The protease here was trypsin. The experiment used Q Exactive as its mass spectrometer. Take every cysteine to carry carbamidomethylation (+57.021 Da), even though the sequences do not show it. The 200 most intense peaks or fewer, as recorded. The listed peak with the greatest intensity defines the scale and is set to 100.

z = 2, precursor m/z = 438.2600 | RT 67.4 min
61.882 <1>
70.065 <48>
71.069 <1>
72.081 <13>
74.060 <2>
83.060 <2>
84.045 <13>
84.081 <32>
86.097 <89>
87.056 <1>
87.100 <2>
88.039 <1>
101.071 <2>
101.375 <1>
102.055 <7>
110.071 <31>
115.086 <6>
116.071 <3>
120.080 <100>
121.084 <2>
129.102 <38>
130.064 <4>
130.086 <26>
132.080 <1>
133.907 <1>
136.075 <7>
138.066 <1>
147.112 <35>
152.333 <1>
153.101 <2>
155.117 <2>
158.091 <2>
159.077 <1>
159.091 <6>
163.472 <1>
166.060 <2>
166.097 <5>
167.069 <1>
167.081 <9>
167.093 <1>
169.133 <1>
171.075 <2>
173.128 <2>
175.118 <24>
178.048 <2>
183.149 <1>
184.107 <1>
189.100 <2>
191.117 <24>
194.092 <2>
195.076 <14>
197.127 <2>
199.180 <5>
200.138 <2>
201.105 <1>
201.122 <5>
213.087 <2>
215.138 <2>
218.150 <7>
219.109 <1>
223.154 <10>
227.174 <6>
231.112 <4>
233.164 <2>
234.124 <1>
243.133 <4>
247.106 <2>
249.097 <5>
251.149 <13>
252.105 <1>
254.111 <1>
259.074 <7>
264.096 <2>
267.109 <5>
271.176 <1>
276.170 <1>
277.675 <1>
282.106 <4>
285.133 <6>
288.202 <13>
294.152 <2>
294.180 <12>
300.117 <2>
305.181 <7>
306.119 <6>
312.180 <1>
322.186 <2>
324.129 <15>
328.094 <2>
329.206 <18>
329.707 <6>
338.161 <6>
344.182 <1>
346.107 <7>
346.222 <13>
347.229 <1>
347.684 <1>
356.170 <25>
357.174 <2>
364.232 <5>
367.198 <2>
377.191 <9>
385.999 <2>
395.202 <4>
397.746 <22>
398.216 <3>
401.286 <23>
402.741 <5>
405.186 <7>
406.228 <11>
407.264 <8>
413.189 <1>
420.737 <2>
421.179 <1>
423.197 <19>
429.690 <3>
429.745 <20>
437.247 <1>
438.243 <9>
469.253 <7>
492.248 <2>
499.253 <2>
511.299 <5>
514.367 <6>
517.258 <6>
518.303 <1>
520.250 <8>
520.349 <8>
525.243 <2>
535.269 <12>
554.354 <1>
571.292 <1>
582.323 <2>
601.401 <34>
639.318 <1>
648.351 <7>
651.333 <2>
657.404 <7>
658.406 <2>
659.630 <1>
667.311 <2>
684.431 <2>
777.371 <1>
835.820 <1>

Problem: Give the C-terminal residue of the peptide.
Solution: Lysine, written K.

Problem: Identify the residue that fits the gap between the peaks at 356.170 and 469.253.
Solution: A gap of 113.083 fits leucine or isoleucine (L/I), residue mass 113.084.

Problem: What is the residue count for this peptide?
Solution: The peptide has 7 residues.

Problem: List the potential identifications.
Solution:
#1 AFHILFK - very strong, 99%

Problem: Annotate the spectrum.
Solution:
| m/z | ion |
|---|---|
| 147.112 | y1 |
| 294.180 | y2 |
| 407.264 | y3 |
| 520.349 | y4 |
| 657.404 | y5 |
| 329.206 | y5++ |
| 402.741 | y6++ |
| 219.109 | b2 |
| 356.170 | b3 |
| 469.253 | b4 |
| 129.102 | y1-H2O |
| 130.086 | y1-NH3 |
| 276.170 | y2-H2O |
| 338.161 | b3-H2O |
| 191.117 | a2 |
| 429.745 | parent-NH3++ |
| 199.180 | IL-CO internal |
| 223.154 | HI-CO internal |
| 227.174 | IL internal |
| 251.149 | HI internal |
| 285.133 | FH internal |
| 364.232 | HIL internal |
| 398.216 | FHI internal |
| 511.299 | FHIL internal |
| 84.081 | immonium K-NH3 |
| 86.097 | immonium L/I |
| 110.071 | immonium H |
| 120.080 | immonium F |
| 87.100 | immonium L/I M+1 |
| 121.084 | immonium F M+1 |
| 329.707 | y5++ M+1 |
| 357.174 | b3 M+1 |
| 658.406 | y5 M+1 |
Probably co-isolated: EHGVPFLETSAK, charge 3, m/z 438.89; its peaks: y2 218.150, b2 267.109, y3 305.181, b3 324.129, y4 406.228, b4 423.197, b5 520.250, y5 535.269, y6 648.351